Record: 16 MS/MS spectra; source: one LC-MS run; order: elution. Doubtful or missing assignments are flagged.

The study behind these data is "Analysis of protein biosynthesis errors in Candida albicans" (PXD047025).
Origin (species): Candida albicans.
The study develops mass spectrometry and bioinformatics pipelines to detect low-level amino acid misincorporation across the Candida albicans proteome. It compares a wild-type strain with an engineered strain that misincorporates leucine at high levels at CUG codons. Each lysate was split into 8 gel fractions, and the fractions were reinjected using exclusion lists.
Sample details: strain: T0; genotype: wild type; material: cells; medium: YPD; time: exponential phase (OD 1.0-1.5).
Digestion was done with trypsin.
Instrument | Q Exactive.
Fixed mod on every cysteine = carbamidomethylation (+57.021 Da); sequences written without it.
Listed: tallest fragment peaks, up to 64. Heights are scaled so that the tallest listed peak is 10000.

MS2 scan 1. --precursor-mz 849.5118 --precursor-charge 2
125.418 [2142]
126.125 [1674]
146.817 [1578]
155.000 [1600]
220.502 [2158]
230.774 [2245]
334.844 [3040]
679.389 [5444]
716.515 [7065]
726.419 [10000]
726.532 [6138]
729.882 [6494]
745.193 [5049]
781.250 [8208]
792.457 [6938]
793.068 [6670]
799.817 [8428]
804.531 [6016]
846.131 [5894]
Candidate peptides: unassigned

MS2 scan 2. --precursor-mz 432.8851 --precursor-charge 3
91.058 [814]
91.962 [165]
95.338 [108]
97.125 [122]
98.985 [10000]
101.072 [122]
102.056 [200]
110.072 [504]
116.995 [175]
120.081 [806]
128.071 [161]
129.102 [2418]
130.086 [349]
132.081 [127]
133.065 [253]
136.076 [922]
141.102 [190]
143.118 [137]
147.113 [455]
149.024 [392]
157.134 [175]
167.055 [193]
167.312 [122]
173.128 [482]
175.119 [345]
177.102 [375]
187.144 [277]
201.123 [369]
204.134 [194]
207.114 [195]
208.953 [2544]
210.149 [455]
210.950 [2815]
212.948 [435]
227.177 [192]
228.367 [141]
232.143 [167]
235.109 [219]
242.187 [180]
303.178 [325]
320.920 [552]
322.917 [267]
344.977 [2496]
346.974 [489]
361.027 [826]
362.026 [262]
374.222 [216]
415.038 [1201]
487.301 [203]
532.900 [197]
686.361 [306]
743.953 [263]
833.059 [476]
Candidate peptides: unknown

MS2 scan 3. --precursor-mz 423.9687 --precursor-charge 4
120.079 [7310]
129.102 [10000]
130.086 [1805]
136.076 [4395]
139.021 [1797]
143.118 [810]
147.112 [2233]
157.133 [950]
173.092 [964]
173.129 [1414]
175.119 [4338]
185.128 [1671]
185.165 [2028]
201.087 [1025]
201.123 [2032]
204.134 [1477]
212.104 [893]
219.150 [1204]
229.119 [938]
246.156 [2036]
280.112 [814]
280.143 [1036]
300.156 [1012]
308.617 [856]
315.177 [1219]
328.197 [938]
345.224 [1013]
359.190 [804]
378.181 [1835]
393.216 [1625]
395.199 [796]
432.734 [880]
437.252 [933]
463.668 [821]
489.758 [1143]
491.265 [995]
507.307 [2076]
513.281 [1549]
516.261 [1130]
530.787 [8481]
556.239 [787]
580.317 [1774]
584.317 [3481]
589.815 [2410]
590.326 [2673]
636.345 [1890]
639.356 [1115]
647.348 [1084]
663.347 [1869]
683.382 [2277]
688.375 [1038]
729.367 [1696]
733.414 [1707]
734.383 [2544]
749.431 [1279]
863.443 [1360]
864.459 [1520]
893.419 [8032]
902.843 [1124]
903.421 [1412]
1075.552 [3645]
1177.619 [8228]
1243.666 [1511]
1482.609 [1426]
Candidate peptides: {"SKSEVSPNDLEGFKR": "95%"}
Precursor error: -1.3 ppm
Source protein: Octanoyltransferase (CAALFM_C103180WA, Q5AI42)
Position in protein: 103-117
Organism: Candida albicans
Marked peaks:
120.079 [7310] = Imm-F
129.102 [10000] = n/a
130.086 [1805] = n/a
136.076 [4395] = n/a
139.021 [1797] = n/a
143.118 [810] = n/a
147.112 [2233] = n/a
157.133 [950] = n/a
173.092 [964] = n/a
173.129 [1414] = n/a
175.119 [4338] = y1+
185.128 [1671] = n/a
185.165 [2028] = n/a
201.087 [1025] = n/a
201.123 [2032] = n/a
204.134 [1477] = n/a
212.104 [893] = n/a
219.150 [1204] = n/a
229.119 [938] = n/a
246.156 [2036] = n/a
280.112 [814] = n/a
280.143 [1036] = n/a
300.156 [1012] = n/a
308.617 [856] = n/a
315.177 [1219] = n/a
328.197 [938] = n/a
345.224 [1013] = n/a
359.190 [804] = y9+++
378.181 [1835] = n/a
393.216 [1625] = n/a
395.199 [796] = n/a
432.734 [880] = y7++
437.252 [933] = n/a
463.668 [821] = n/a
489.758 [1143] = y8++
491.265 [995] = n/a
507.307 [2076] = y4+
513.281 [1549] = n/a
516.261 [1130] = n/a
530.787 [8481] = n/a
556.239 [787] = n/a
580.317 [1774] = n/a
584.317 [3481] = n/a
589.815 [2410] = n/a
590.326 [2673] = n/a
636.345 [1890] = y5+
639.356 [1115] = n/a
647.348 [1084] = n/a
663.347 [1869] = n/a
683.382 [2277] = n/a
688.375 [1038] = n/a
729.367 [1696] = n/a
733.414 [1707] = n/a
734.383 [2544] = n/a
749.431 [1279] = y6+
863.443 [1360] = n/a
864.459 [1520] = y7+
893.419 [8032] = n/a
902.843 [1124] = n/a
903.421 [1412] = n/a
1075.552 [3645] = y9+
1177.619 [8228] = n/a
1243.666 [1511] = n/a
1482.609 [1426] = n/a

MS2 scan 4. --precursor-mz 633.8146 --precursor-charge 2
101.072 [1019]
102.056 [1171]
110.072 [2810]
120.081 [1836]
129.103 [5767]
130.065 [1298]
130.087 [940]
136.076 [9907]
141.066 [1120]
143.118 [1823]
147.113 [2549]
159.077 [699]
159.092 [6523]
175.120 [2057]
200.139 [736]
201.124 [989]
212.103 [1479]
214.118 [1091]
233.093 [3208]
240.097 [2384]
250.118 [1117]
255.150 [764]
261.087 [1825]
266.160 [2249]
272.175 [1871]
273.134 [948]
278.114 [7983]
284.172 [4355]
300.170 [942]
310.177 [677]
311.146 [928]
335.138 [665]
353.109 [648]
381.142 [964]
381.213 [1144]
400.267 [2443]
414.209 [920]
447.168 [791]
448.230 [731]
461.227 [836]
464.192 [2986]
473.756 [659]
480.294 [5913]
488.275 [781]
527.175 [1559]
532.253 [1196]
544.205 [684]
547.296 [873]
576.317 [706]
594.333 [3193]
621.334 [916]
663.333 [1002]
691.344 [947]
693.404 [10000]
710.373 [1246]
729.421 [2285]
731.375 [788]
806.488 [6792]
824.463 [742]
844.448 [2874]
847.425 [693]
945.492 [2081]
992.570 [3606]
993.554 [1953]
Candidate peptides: unknown

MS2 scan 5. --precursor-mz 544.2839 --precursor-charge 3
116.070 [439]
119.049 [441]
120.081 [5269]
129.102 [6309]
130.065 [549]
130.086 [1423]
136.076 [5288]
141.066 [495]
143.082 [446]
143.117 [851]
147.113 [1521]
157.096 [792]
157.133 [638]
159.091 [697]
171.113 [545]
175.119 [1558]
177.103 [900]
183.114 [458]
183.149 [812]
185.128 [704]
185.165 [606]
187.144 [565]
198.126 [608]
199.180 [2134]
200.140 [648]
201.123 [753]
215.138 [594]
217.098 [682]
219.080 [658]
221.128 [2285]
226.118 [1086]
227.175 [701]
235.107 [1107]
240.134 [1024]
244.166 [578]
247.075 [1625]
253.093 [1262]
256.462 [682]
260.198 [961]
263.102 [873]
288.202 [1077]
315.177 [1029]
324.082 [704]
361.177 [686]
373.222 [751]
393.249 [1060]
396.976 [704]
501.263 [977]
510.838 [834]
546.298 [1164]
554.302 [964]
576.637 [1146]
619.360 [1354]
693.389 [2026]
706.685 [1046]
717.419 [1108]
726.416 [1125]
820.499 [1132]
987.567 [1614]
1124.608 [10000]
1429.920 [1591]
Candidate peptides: {"MDFIHDTIRQNLK": "95%"}
Precursor error: +0.1 ppm
Source protein: Ubiquinone biosynthesis O-methyltransferase, mitochondrial (COQ3, Q5A4P2)
Position in protein: 80-92
Organism: Candida albicans
Marked peaks:
116.070 [439] = n/a
119.049 [441] = n/a
120.081 [5269] = Imm-F
129.102 [6309] = y1-H2O+
130.065 [549] = n/a
130.086 [1423] = y1-NH3+
136.076 [5288] = n/a
141.066 [495] = n/a
143.082 [446] = n/a
143.117 [851] = n/a
147.113 [1521] = y1+
157.096 [792] = n/a
157.133 [638] = n/a
159.091 [697] = n/a
171.113 [545] = n/a
175.119 [1558] = n/a
177.103 [900] = n/a
183.114 [458] = n/a
183.149 [812] = n/a
185.128 [704] = n/a
185.165 [606] = n/a
187.144 [565] = n/a
198.126 [608] = n/a
199.180 [2134] = n/a
200.140 [648] = n/a
201.123 [753] = n/a
215.138 [594] = n/a
217.098 [682] = n/a
219.080 [658] = a2+
221.128 [2285] = n/a
226.118 [1086] = n/a
227.175 [701] = n/a
235.107 [1107] = n/a
240.134 [1024] = n/a
244.166 [578] = n/a
247.075 [1625] = b2+
253.093 [1262] = n/a
256.462 [682] = n/a
260.198 [961] = y2+
263.102 [873] = n/a
288.202 [1077] = n/a
315.177 [1029] = n/a
324.082 [704] = n/a
361.177 [686] = n/a
373.222 [751] = n/a
393.249 [1060] = n/a
396.976 [704] = n/a
501.263 [977] = n/a
510.838 [834] = n/a
546.298 [1164] = n/a
554.302 [964] = y9-NH3++
576.637 [1146] = n/a
619.360 [1354] = y10++
693.389 [2026] = n/a
706.685 [1046] = n/a
717.419 [1108] = n/a
726.416 [1125] = n/a
820.499 [1132] = n/a
987.567 [1614] = y8+
1124.608 [10000] = y9+
1429.920 [1591] = n/a

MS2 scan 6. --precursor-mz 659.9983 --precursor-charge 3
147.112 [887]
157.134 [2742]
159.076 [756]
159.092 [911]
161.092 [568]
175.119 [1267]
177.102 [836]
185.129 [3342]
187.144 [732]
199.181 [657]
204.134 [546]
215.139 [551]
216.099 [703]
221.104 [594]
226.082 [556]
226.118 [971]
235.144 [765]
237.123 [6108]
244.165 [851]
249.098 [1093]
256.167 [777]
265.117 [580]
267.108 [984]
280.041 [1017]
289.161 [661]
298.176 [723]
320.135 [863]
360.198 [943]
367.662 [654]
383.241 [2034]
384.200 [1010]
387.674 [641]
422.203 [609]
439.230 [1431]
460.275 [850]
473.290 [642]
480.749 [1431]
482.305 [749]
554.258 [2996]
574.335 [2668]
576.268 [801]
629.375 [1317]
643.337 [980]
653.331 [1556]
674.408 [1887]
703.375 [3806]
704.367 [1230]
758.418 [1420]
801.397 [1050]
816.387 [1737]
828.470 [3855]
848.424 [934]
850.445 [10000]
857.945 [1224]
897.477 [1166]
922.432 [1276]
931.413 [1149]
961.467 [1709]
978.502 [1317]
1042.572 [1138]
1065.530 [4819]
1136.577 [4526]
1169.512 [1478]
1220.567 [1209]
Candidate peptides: {"TYQDKNWGNLEFVHVK": "90%"}
Precursor error: -0.7 ppm
Source protein: Ribonuclease H (CAALFM_C603260WA, A0A1D8PQ43)
Position in protein: 245-260
Organism: Candida albicans
Marked peaks:
147.112 [887] = y1+
157.134 [2742] = n/a
159.076 [756] = n/a
159.092 [911] = Imm-W
161.092 [568] = n/a
175.119 [1267] = n/a
177.102 [836] = n/a
185.129 [3342] = n/a
187.144 [732] = n/a
199.181 [657] = n/a
204.134 [546] = n/a
215.139 [551] = n/a
216.099 [703] = n/a
221.104 [594] = n/a
226.082 [556] = n/a
226.118 [971] = n/a
235.144 [765] = n/a
237.123 [6108] = a2+
244.165 [851] = n/a
249.098 [1093] = n/a
256.167 [777] = n/a
265.117 [580] = b2+
267.108 [984] = n/a
280.041 [1017] = n/a
289.161 [661] = n/a
298.176 [723] = n/a
320.135 [863] = n/a
360.198 [943] = n/a
367.662 [654] = n/a
383.241 [2034] = y3+
384.200 [1010] = n/a
387.674 [641] = n/a
422.203 [609] = n/a
439.230 [1431] = n/a
460.275 [850] = n/a
473.290 [642] = n/a
480.749 [1431] = n/a
482.305 [749] = y4+
554.258 [2996] = n/a
574.335 [2668] = n/a
576.268 [801] = n/a
629.375 [1317] = y5+
643.337 [980] = n/a
653.331 [1556] = n/a
674.408 [1887] = n/a
703.375 [3806] = n/a
704.367 [1230] = n/a
758.418 [1420] = y6+
801.397 [1050] = n/a
816.387 [1737] = n/a
828.470 [3855] = n/a
848.424 [934] = y14-H2O++
850.445 [10000] = n/a
857.945 [1224] = n/a
897.477 [1166] = n/a
922.432 [1276] = n/a
931.413 [1149] = n/a
961.467 [1709] = n/a
978.502 [1317] = n/a
1042.572 [1138] = y9+
1065.530 [4819] = n/a
1136.577 [4526] = n/a
1169.512 [1478] = n/a
1220.567 [1209] = b10+
Another precursor seems to contribute: ALASQFETLANR (2+, m/z 660.85): y1+ 175.119, b2+ 185.129, b3+ 256.167, y2+ 289.161, y3+ 360.198, y6+ 703.375, y7+ 850.445, y8+ 978.502, y9+ 1065.530

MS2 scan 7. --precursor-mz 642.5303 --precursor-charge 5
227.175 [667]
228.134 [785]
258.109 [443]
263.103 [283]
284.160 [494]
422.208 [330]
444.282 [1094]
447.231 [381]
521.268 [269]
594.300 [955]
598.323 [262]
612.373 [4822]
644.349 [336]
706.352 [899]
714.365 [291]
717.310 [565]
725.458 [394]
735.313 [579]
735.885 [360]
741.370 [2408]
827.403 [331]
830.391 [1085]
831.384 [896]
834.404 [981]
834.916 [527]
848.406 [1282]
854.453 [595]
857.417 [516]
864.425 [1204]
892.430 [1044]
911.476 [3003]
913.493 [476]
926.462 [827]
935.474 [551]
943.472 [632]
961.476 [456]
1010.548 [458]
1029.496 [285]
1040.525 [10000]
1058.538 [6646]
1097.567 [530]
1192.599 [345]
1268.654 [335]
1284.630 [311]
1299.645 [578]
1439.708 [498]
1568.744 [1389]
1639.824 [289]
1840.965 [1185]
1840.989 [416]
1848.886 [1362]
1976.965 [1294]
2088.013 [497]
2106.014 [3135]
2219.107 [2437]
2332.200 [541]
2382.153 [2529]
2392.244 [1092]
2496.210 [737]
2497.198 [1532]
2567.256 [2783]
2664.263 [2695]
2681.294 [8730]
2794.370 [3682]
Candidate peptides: {"LISTINANYIEKYEENRKHWGGGIMGSK": "99%"}
Precursor error: +0.5 ppm
Source protein: Large ribosomal subunit protein eL8B (RPL8B, Q5ANA1)
Position in protein: 215-242
Organism: Candida albicans
Marked peaks:
227.175 [667] = b2+
228.134 [785] = int(GGI)
258.109 [443] = n/a
263.103 [283] = n/a
284.160 [494] = n/a
422.208 [330] = y4+
444.282 [1094] = n/a
447.231 [381] = n/a
521.268 [269] = n/a
594.300 [955] = n/a
598.323 [262] = n/a
612.373 [4822] = n/a
644.349 [336] = n/a
706.352 [899] = y8+
714.365 [291] = y13++
717.310 [565] = n/a
725.458 [394] = n/a
735.313 [579] = n/a
735.885 [360] = n/a
741.370 [2408] = n/a
827.403 [331] = n/a
830.391 [1085] = n/a
831.384 [896] = n/a
834.404 [981] = y15-H2O++
834.916 [527] = n/a
848.406 [1282] = n/a
854.453 [595] = n/a
857.417 [516] = n/a
864.425 [1204] = n/a
892.430 [1044] = y9+
911.476 [3003] = n/a
913.493 [476] = n/a
926.462 [827] = n/a
935.474 [551] = n/a
943.472 [632] = n/a
961.476 [456] = n/a
1010.548 [458] = n/a
1029.496 [285] = y10+
1040.525 [10000] = n/a
1058.538 [6646] = n/a
1097.567 [530] = n/a
1192.599 [345] = n/a
1268.654 [335] = n/a
1284.630 [311] = n/a
1299.645 [578] = n/a
1439.708 [498] = y25-NH3++
1568.744 [1389] = n/a
1639.824 [289] = n/a
1840.965 [1185] = n/a
1840.989 [416] = n/a
1848.886 [1362] = y16+
1976.965 [1294] = y17+
2088.013 [497] = y18-H2O+
2106.014 [3135] = y18+
2219.107 [2437] = y19+
2332.200 [541] = n/a
2382.153 [2529] = y20+
2392.244 [1092] = n/a
2496.210 [737] = y21+
2497.198 [1532] = y21+ isotope
2567.256 [2783] = y22+
2664.263 [2695] = y23-NH3+
2681.294 [8730] = y23+
2794.370 [3682] = y24+

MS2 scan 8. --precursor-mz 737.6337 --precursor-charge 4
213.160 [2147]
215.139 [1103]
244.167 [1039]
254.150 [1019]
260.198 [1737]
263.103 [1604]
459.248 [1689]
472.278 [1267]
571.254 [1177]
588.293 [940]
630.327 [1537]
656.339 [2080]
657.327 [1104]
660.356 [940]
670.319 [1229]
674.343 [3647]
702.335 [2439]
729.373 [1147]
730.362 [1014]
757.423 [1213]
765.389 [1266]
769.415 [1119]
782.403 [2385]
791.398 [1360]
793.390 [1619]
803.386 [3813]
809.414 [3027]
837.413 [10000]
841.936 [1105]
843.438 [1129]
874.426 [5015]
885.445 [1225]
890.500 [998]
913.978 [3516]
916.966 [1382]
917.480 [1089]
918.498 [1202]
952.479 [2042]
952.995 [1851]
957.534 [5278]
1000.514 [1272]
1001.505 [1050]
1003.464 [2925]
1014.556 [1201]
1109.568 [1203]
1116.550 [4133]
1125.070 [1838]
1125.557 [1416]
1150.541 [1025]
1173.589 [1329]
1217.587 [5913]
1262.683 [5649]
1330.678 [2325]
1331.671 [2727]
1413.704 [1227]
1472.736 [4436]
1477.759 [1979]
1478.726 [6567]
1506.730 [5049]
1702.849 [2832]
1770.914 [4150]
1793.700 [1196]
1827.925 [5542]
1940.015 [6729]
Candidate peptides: unidentified

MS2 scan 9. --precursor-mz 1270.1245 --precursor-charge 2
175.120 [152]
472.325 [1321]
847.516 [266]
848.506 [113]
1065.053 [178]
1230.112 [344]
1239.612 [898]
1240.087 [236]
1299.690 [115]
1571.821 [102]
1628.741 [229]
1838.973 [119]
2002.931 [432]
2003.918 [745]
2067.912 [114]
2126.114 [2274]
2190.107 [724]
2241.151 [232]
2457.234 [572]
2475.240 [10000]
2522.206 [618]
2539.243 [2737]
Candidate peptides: {"YADGFM(ox)IHSGQPTRDFIDIAIR": "60%"}
Marked peaks:
175.120 [152] = y1+
472.325 [1321] = y4+
847.516 [266] = y7+
848.506 [113] = n/a
1065.053 [178] = n/a
1230.112 [344] = n/a
1239.612 [898] = n/a
1240.087 [236] = n/a
1299.690 [115] = y11-NH3+
1571.821 [102] = y14-NH3+
1628.741 [229] = b15-CH4SO+
1838.973 [119] = y16+
2002.931 [432] = n/a
2003.918 [745] = b18-CH4SO+
2067.912 [114] = b18+
2126.114 [2274] = y19-CH4SO+
2190.107 [724] = y19+
2241.151 [232] = y20-CH4SO+
2457.234 [572] = n/a
2475.240 [10000] = n/a
2522.206 [618] = n/a
2539.243 [2737] = precursor+

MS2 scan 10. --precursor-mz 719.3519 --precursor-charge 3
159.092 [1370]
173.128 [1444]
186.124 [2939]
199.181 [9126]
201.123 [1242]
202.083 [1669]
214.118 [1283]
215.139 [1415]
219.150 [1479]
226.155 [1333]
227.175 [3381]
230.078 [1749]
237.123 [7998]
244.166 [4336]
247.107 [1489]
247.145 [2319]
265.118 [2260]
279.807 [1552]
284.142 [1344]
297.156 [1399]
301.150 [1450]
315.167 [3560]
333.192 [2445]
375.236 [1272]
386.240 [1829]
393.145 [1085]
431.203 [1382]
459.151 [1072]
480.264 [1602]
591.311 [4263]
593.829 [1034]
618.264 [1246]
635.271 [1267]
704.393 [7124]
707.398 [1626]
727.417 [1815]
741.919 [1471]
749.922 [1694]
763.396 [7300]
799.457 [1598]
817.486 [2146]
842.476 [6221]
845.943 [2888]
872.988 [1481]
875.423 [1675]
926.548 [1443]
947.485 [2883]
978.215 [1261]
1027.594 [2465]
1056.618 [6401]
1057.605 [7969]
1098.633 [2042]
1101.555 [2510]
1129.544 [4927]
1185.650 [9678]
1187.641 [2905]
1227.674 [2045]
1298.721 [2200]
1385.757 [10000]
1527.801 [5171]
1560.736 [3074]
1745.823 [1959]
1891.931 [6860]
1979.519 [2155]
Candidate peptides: {"TYSNEETREVAIPWFWK": "65%"}
Marked peaks:
159.092 [1370] = Imm-W
173.128 [1444] = n/a
186.124 [2939] = n/a
199.181 [9126] = n/a
201.123 [1242] = n/a
202.083 [1669] = n/a
214.118 [1283] = n/a
215.139 [1415] = n/a
219.150 [1479] = n/a
226.155 [1333] = n/a
227.175 [3381] = n/a
230.078 [1749] = n/a
237.123 [7998] = a2+
244.166 [4336] = n/a
247.107 [1489] = b2-H2O+
247.145 [2319] = n/a
265.118 [2260] = b2+
279.807 [1552] = n/a
284.142 [1344] = n/a
297.156 [1399] = n/a
301.150 [1450] = n/a
315.167 [3560] = n/a
333.192 [2445] = y2+
375.236 [1272] = n/a
386.240 [1829] = n/a
393.145 [1085] = n/a
431.203 [1382] = n/a
459.151 [1072] = n/a
480.264 [1602] = y3+
591.311 [4263] = n/a
593.829 [1034] = n/a
618.264 [1246] = n/a
635.271 [1267] = n/a
704.393 [7124] = n/a
707.398 [1626] = n/a
727.417 [1815] = n/a
741.919 [1471] = n/a
749.922 [1694] = n/a
763.396 [7300] = y5+
799.457 [1598] = n/a
817.486 [2146] = n/a
842.476 [6221] = n/a
845.943 [2888] = y13++
872.988 [1481] = n/a
875.423 [1675] = n/a
926.548 [1443] = n/a
947.485 [2883] = n/a
978.215 [1261] = n/a
1027.594 [2465] = n/a
1056.618 [6401] = n/a
1057.605 [7969] = n/a
1098.633 [2042] = n/a
1101.555 [2510] = n/a
1129.544 [4927] = n/a
1185.650 [9678] = n/a
1187.641 [2905] = n/a
1227.674 [2045] = n/a
1298.721 [2200] = n/a
1385.757 [10000] = n/a
1527.801 [5171] = n/a
1560.736 [3074] = n/a
1745.823 [1959] = n/a
1891.931 [6860] = y15+
1979.519 [2155] = n/a

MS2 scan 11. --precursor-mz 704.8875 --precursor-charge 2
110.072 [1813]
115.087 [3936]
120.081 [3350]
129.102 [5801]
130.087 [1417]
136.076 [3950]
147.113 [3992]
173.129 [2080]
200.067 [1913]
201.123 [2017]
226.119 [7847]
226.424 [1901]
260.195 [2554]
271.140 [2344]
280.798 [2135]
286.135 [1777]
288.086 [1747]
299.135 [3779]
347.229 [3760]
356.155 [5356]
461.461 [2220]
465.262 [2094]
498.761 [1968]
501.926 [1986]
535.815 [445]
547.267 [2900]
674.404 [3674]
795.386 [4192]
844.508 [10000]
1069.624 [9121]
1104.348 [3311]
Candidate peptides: {"(pyro)-QDLPQAVDLVSLK": "95%"}
Precursor error: -0.4 ppm
Source protein: Arf family GTPase (ARL3, A0A1D8PF23)
Position in protein: 191-203
Organism: Candida albicans
Marked peaks:
110.072 [1813] = n/a
115.087 [3936] = n/a
120.081 [3350] = n/a
129.102 [5801] = y1-H2O+
130.087 [1417] = y1-NH3+
136.076 [3950] = n/a
147.113 [3992] = y1+
173.129 [2080] = n/a
200.067 [1913] = n/a
201.123 [2017] = n/a
226.119 [7847] = n/a
226.424 [1901] = n/a
260.195 [2554] = y2+
271.140 [2344] = n/a
280.798 [2135] = n/a
286.135 [1777] = n/a
288.086 [1747] = n/a
299.135 [3779] = n/a
347.229 [3760] = y3+
356.155 [5356] = n/a
461.461 [2220] = n/a
465.262 [2094] = n/a
498.761 [1968] = n/a
501.926 [1986] = n/a
535.815 [445] = n/a
547.267 [2900] = n/a
674.404 [3674] = y6+
795.386 [4192] = n/a
844.508 [10000] = y8+
1069.624 [9121] = y10+
1104.348 [3311] = n/a

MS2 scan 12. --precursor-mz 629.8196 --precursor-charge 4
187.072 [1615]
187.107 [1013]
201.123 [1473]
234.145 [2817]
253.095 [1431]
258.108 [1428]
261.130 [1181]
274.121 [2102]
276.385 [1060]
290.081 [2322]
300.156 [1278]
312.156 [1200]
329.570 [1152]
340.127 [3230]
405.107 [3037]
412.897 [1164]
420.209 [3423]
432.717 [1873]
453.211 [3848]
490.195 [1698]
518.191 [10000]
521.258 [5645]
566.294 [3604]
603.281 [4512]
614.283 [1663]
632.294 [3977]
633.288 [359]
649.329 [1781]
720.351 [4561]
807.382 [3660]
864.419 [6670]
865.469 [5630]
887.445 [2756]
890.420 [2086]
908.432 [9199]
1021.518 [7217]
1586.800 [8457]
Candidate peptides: {"ICEDILSVLSDHLITSAQTGESK": "90%"}
Precursor error: +0.7 ppm
Source protein: 14-3-3 protein homolog (BMH1, O42766)
Position in protein: 97-119
Organism: Candida albicans
Marked peaks:
187.072 [1615] = int(GE)
187.107 [1013] = int(SV)
201.123 [1473] = int(LS)
234.145 [2817] = y2+
253.095 [1431] = int(DH)
258.108 [1428] = n/a
261.130 [1181] = y5++
274.121 [2102] = b2+
276.385 [1060] = n/a
290.081 [2322] = int(CE)
300.156 [1278] = n/a
312.156 [1200] = n/a
329.570 [1152] = n/a
340.127 [3230] = int(SDH)
405.107 [3037] = int(CED)
412.897 [1164] = n/a
420.209 [3423] = y4+
432.717 [1873] = n/a
453.211 [3848] = int(LSDH)
490.195 [1698] = a4+
518.191 [10000] = b4+
521.258 [5645] = y5+
566.294 [3604] = n/a
603.281 [4512] = n/a
614.283 [1663] = n/a
632.294 [3977] = y6-NH3+
633.288 [359] = n/a
649.329 [1781] = n/a
720.351 [4561] = y7+
807.382 [3660] = y8+
864.419 [6670] = n/a
865.469 [5630] = n/a
887.445 [2756] = n/a
890.420 [2086] = y9-H2O+
908.432 [9199] = y9+
1021.518 [7217] = y10+
1586.800 [8457] = y15+

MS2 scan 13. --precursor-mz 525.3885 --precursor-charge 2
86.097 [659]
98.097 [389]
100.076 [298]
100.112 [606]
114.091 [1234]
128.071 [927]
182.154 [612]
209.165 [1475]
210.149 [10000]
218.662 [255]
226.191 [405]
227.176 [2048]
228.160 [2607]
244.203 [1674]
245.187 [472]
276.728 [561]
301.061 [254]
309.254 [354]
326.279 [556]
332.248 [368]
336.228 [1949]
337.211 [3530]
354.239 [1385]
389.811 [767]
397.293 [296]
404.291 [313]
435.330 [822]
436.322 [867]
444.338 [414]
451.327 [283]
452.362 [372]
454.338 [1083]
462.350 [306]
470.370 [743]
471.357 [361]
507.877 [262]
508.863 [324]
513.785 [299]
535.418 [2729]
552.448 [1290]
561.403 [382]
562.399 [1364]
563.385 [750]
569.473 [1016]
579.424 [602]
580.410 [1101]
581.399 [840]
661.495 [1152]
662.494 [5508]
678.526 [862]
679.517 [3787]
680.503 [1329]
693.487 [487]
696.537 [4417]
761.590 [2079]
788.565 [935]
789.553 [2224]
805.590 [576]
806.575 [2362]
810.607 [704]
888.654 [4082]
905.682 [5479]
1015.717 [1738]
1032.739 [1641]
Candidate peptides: unknown

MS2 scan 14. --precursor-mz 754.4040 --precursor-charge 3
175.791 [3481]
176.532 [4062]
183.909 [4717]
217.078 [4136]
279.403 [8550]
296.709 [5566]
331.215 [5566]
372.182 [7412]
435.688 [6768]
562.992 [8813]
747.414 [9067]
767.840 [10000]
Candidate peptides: not identified

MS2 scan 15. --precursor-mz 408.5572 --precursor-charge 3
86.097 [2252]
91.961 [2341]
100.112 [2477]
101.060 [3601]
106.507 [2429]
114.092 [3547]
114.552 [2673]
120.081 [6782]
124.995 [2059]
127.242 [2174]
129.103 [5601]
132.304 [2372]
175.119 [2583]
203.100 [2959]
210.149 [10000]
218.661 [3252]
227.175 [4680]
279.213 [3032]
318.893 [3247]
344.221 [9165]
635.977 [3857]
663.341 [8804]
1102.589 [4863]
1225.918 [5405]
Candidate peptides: unassigned

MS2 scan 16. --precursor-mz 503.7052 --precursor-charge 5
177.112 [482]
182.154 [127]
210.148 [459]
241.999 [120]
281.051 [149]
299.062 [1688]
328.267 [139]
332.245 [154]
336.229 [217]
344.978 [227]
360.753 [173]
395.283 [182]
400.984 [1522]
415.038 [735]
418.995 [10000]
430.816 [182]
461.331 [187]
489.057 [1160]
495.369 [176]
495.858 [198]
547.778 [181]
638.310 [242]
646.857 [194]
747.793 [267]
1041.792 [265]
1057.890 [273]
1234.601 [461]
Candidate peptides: none found